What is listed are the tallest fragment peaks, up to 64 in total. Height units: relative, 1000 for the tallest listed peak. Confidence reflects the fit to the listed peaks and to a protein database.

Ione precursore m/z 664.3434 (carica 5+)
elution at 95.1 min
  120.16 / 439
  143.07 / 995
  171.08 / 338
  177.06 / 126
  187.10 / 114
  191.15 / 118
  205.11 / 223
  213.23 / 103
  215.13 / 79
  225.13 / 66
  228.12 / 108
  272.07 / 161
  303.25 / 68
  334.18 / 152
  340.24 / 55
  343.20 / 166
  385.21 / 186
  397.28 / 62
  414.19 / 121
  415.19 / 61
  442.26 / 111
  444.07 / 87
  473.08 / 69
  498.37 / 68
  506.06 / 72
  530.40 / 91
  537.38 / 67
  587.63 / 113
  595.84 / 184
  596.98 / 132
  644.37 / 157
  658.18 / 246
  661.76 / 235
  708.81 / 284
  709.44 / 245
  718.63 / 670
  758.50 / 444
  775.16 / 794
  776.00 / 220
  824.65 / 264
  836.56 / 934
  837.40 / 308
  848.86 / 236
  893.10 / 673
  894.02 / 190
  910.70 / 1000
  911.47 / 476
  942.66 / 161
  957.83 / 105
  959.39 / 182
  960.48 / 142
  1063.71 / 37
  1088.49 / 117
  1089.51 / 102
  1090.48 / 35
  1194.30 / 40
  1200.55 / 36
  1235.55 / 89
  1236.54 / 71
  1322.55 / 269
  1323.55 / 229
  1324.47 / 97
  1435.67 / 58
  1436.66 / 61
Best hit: FGELDYAHMKELVLGVVSHNFRPEFINR, 0.99
Formula: C152H229N41O41S
Error: -0.3 ppm
Matched intensity: 37%
Order not fixed by the main ion series: F1-G2, D5-E11, L12-V13, G15-F21, P23-R28
Peak identities: 836.56: y_14++; 775.16: y_6; 893.10: y_15++; 120.16: immonium F; 708.81: y_11++ or b_12-H2O++; 661.76: b_11++; 205.11: b_2; 776.00: y_6 iso1; 385.21: y_3-NH3; 595.84: y_15+++ or b_16-H2O+++; 272.07: y_2-NH3; 942.66: y_16++ or b_17-H2O++; 334.18: b_3; 177.06: a_2; 187.10: b_2-H2O; 957.83: y_24+++; 1436.66: y_24++; 1194.30: b_21++

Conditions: Proteolysis was carried out with trypsin. Instrument = Orbitrap Fusion; fragmentation = HCD. Fragment masses are of low resolution, good to about 0.5 m/z.